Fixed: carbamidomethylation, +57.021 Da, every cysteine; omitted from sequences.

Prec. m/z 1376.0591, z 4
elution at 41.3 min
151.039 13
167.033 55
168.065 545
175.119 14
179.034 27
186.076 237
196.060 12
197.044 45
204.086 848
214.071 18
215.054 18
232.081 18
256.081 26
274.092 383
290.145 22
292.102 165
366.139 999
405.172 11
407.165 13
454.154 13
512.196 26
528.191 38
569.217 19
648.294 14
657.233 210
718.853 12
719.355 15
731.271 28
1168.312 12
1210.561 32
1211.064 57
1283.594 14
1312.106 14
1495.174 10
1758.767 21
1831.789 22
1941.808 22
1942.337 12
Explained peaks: nothing assigned
Best match: no peptide assigned
Measured neutral mass: 5500.207 Da

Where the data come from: Digestion protease: trypsin. The fragments were produced by HCD.